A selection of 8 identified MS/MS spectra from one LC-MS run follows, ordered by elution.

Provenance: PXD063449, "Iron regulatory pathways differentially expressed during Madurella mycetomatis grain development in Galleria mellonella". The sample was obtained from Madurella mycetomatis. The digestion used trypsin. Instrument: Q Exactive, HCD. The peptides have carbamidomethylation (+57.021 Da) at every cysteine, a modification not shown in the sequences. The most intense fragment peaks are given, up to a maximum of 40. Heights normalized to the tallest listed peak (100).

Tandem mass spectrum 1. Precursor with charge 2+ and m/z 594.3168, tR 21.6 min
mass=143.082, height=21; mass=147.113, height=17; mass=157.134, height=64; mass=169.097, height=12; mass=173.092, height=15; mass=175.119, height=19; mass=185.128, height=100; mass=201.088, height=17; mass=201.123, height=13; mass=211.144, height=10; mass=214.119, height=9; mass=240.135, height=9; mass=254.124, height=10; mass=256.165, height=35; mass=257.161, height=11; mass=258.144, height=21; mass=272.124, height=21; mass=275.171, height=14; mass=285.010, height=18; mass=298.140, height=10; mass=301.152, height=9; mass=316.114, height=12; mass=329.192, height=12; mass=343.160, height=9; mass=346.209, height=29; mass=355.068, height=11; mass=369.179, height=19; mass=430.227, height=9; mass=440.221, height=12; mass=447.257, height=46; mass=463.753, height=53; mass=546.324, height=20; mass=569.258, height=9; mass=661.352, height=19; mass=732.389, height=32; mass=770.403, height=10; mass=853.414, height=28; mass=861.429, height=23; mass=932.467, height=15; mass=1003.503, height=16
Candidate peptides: {"LAAAEADVTAQK": "almost certain, 99%"}
Matched intensity: 71%
From protein: Uncharacterized protein (MMYC01_209311, A0A175VU27)
Position in protein: 333-344
Observed mass: 1186.619 Da
Order not fixed by the main ion series: L1-A2
Matched peaks: 143.082 int(AA); 147.113 y1; 157.134 a2; 173.092 int(TA); 185.128 b2; 201.088 int(AE); 201.123 int(VT); 214.119 int(AAA); 256.165 b3; 257.161 y2-H2O; 258.144 y2-NH3; 272.124 int(AAE); 275.171 y2; 301.152 int(TAQ); 316.114 int(EAD); 343.160 int(AAAE); 346.209 y3; 430.227 y4-NH3; 447.257 y4; 546.324 y5; 661.352 y6; 732.389 y7; 861.429 y8; 932.467 y9; 1003.503 y10

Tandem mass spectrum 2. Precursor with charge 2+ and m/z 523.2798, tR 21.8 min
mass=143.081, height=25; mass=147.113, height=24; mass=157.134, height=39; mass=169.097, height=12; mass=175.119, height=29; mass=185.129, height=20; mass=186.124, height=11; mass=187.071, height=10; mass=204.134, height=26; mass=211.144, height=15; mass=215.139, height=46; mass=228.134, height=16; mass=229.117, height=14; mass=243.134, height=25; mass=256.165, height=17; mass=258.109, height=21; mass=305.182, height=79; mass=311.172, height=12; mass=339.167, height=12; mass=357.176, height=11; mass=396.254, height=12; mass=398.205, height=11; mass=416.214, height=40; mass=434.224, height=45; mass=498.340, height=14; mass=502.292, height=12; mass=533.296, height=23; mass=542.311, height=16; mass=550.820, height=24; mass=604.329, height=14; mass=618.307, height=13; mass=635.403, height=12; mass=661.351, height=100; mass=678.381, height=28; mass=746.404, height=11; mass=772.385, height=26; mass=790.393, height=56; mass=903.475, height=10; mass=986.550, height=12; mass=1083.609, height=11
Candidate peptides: {"AALEGAVETGK": "almost certain, 99%"}
Matched intensity: 73%
From protein: Mitochondrial pyruvate carrier (MMYC01_202949, A0A175WBF3)
Position in protein: 109-119
Observed mass: 1044.545 Da
Order not fixed by the main ion series: none
Matched peaks: 143.081 b2; 147.113 y1; 157.134 int(AL-CO); 185.129 int(AL); 186.124 y2-H2O; 187.071 int(EG); 204.134 y2; 215.139 int(LE-CO); 228.134 int(GAV); 229.117 int(VE); 243.134 int(LE); 256.165 b3; 258.109 int(EGA); 305.182 y3; 357.176 int(EGAV); 416.214 y4-H2O; 434.224 y4; 533.296 y5; 604.329 y6; 661.351 y7; 772.385 y8-H2O; 790.393 y8; 903.475 y9

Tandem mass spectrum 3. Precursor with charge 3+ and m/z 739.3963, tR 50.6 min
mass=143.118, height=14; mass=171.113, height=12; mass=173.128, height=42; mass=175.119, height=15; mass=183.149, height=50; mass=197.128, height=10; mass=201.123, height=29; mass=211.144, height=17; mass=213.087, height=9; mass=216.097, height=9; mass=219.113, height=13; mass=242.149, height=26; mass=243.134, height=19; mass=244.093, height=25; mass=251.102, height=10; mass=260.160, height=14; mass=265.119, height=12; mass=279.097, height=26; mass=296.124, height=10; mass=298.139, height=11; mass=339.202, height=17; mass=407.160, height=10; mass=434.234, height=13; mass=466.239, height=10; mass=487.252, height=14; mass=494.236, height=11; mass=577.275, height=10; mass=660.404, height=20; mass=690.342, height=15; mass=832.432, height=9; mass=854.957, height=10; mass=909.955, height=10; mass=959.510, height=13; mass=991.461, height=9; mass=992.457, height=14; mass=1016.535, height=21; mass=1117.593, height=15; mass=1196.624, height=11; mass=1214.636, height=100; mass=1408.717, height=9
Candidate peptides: {"AVPIQADIGHPTGPSDLISATR": "highly likely, 90%"}
Matched intensity: 38%
From protein: 3-oxoacyl-[acyl-carrier-protein] reductase FabG (MMYC01_201127, A0A175WEJ3)
Position in protein: 62-83
Observed mass: 2215.167 Da
Order not fixed by the main ion series: A1-V2, P3-I8, G9-H10, P14-D16, S19-T21
Matched peaks: 143.118 a2; 171.113 b2; 175.119 y1; 339.202 int(PIQ); 434.234 y4; 660.404 y6; 909.955 y18-NH3^2; 959.510 y9; 1016.535 y10; 1117.593 y11; 1196.624 y12-H2O; 1214.636 y12; 1408.717 y14

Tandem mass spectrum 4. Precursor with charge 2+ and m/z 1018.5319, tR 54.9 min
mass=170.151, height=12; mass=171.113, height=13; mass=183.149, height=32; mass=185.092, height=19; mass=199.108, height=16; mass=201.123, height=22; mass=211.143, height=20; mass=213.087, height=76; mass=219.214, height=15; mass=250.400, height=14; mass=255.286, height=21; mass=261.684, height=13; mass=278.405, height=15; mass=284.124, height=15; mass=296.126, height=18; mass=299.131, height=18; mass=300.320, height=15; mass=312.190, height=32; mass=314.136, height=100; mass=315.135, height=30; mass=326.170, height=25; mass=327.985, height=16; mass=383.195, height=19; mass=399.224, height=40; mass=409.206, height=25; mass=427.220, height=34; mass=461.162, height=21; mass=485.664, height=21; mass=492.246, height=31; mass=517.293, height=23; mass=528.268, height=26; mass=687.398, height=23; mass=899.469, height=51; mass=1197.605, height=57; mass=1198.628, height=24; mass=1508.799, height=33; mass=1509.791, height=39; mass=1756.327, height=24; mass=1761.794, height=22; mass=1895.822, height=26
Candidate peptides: {"TPDLTPITPSNPDAVAEVAK": "highly likely, 90%"}
Matched intensity: 69%
From protein: Large ribosomal subunit protein mL54 (MMYC01_202860, A0A175WAX9)
Position in protein: 50-69
Observed mass: 2035.049 Da
Order not fixed by the main ion series: T1-P2, P6-T8, P9-N11, P12-D13, A14-V15, A16-K20
Matched peaks: 171.113 a2; 183.149 int(PI-CO); 185.092 int(PS); 199.108 b2; 201.123 y2-NH3; 211.143 int(PI); 213.087 int(PD); 284.124 int(PDA); 296.126 b3-H2O; 312.190 int(LTP); 314.136 b3; 326.170 int(PDL); 383.195 int(PDAV); 399.224 a4; 409.206 b4-H2O; 427.220 b4; 517.293 y5; 528.268 b5; 687.398 y7; 899.469 y9; 1197.605 y12; 1508.799 y15; 1509.791 y15 M+1

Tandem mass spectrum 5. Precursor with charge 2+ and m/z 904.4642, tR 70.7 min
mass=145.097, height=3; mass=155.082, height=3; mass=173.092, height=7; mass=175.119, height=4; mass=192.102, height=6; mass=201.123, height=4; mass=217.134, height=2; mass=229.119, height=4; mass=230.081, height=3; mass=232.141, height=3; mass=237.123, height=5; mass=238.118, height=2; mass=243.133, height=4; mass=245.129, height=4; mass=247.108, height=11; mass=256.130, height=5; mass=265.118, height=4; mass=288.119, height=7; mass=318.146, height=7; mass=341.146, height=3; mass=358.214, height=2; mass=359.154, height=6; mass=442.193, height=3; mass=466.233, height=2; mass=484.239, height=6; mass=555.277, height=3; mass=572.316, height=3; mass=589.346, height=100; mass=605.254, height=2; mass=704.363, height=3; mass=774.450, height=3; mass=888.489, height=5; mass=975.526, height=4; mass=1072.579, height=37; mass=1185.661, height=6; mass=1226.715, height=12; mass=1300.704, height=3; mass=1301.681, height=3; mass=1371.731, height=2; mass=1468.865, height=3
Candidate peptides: {"YTATADLPGTIDPFIGR": "almost certain, 99%"}
Matched intensity: 82%
From protein: Heat shock protein hsp88 (MMYC01_200975, A0A175WGF5)
Position in protein: 446-462
Observed mass: 1806.914 Da
Order not fixed by the main ion series: Y1-T2, A3-T4, A5-D6, G9-D12, P13-I15
Matched peaks: 145.097 int(TA-CO); 155.082 int(PG); 173.092 int(TA); 175.119 y1; 201.123 int(DL-CO); 217.134 int(PF-CO); 229.119 int(DL); 232.141 y2; 237.123 a2; 238.118 int(PGT-H2O); 245.129 int(PF); 247.108 b2-H2O; 256.130 int(PGT); 265.118 b2; 288.119 int(TAD); 318.146 b3-H2O; 358.214 int(PFI); 359.154 int(ATAD); 484.239 int(PGTID); 572.316 y5-NH3; 589.346 y5; 605.254 b6-H2O; 975.526 y9; 1072.579 y10; 1185.661 y11; 1371.731 y13

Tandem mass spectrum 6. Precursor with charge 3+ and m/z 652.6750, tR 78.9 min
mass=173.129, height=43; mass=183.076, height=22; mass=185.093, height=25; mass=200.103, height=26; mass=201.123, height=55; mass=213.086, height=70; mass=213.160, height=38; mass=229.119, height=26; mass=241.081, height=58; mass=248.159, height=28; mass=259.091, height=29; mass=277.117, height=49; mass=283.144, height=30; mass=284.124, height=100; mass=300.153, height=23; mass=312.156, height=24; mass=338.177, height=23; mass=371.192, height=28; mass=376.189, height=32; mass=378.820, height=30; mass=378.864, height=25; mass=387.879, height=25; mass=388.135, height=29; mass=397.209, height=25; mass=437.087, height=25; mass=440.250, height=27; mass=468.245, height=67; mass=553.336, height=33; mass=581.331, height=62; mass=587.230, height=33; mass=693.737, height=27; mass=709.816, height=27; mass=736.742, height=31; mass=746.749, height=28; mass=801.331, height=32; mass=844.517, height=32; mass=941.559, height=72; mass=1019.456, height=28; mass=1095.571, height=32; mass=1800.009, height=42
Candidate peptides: {"AQEEEVDLTPDALALLTK": "highly likely, 90%"}
Matched intensity: 17%
From protein: RuvB-like helicase (MMYC01_201375, A0A175WCI3)
Position in protein: 373-390
Observed mass: 1955.003 Da
Order not fixed by the main ion series: A1-Q2, V6-D7, L8-T9, D11-L16, T17-K18
Matched peaks: 183.076 b2-NH3; 200.103 b2; 248.159 y2; 587.230 b5; 801.331 b7; 844.517 y8; 941.559 y9

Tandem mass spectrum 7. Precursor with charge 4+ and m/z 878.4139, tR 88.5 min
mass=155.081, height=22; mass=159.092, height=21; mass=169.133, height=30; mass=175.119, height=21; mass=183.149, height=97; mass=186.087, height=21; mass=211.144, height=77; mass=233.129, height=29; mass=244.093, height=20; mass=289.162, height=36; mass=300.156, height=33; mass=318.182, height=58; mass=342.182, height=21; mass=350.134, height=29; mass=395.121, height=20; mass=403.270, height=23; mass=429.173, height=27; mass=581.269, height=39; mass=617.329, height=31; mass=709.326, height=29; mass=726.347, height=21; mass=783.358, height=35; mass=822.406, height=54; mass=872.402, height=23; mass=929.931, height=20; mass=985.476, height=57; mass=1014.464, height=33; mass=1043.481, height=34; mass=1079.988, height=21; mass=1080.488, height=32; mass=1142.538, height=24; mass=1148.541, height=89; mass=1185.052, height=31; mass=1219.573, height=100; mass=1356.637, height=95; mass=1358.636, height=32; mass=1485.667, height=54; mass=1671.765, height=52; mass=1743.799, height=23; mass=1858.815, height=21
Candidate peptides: {"ANQDPVTGPYVPLMGIDAWEHAYYLQYENR": "almost certain, 99%"}
Matched intensity: 78%
From protein: Superoxide dismutase (MMYC01_204721, A0A175W7X9)
Position in protein: 180-209
Observed mass: 3509.626 Da
Order not fixed by the main ion series: A1-N2, Q3-D4, P5-T7, P9-Y10, P12-L13, G15-A18, Y27-E28
Matched peaks: 155.081 int(GP); 159.092 imm(W); 175.119 y1; 183.149 int(PL-CO); 186.087 b2; 211.144 int(PL); 244.093 int(QD); 289.162 y2; 300.156 int(IDA); 342.182 int(PLM); 429.173 b4; 581.269 y4; 709.326 y5; 726.347 b7; 783.358 b8; 822.406 y6; 985.476 y7; 1014.464 y16^2; 1043.481 b10; 1079.988 y17^2; 1080.488 y17^2 M+1; 1142.538 b11; 1148.541 y8; 1185.052 y19^2; 1219.573 y9; 1356.637 y10; 1485.667 y11; 1671.765 y12

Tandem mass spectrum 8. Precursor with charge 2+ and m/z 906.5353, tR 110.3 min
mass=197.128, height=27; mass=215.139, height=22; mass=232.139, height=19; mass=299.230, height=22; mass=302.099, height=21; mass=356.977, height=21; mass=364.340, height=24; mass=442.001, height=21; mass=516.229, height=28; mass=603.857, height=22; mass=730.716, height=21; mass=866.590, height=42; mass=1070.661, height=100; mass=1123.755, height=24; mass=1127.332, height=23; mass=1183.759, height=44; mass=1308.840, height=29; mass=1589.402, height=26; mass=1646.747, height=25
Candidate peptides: {"LTDADLIGFPVIVLLGR": "highly likely, 90%"}
Matched intensity: 54%
From protein: proline--tRNA ligase (MMYC01_208864, A0A175VWR2)
Position in protein: 516-532
Observed mass: 1811.056 Da
Order not fixed by the main ion series: L1-T2, D3-D5, G8-F9, P10-L15, G16-R17
Matched peaks: 197.128 b2-H2O; 215.139 b2; 232.139 y2; 302.099 int(DAD); 516.229 b5; 866.590 y8; 1070.661 y10; 1183.759 y11